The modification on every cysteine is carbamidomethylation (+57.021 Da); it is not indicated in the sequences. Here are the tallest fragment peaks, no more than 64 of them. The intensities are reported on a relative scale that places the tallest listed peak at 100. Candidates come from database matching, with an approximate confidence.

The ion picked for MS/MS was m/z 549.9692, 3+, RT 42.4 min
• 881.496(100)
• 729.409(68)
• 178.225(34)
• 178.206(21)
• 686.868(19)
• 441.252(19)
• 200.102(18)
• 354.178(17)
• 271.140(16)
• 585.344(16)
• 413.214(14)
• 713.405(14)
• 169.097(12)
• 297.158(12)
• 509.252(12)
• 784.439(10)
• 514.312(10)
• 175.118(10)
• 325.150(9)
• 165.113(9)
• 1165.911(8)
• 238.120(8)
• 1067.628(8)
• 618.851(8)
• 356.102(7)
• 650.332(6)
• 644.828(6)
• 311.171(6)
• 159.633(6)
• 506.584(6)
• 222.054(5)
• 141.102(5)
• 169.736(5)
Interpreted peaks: 175.118 (y1 +R), 514.312 (y3 +PK[GG]), 585.344 (y4 +A), 713.405 (y5 +Q), 784.439 (y6 +A), 881.496 (y7 +P), 441.252 (y7^2+), 200.102 (b2 +AQ), 271.140 (b3 +A), 413.214 (b5 +AA), 325.150 (b4-NH3), 650.332 (b8-H2O), 141.102 (int(AP-CO)), 169.097 (int(AP)), 297.158 (int(PAQ)), 311.171 (int(AAAP))
Proposed peptides:
* AQAAAPASVPAQAPK[GG]R (0.99)
Modified residues: a diglycine remnant of ubiquitin on K15 | Molecular formula: C70H118N24O22 | Calculated mass: 1646.8853 Da | Precursor mass error: +0.3 ppm | Matched intensity: 53% | Bond coverage: 9 of 15 | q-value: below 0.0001 | Protein: Large ribosomal subunit protein eL29 (RPL29, P47914) | Protein positions: 135-150 | Stretches of unproven order: A1-Q2, P6-V9, P14-K15

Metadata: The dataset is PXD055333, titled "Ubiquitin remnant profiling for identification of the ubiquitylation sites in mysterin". The biological material was derived from Homo sapiens. The sample: strain: HEK293T; material: cells; genotype: mysterin RING finger mutant (H4014N) overexpression; extract: K-ε-GG ubiquitin remnant peptide enrichment. Protein cleavage by trypsin. These are HCD spectra acquired on Orbitrap Fusion Lumos.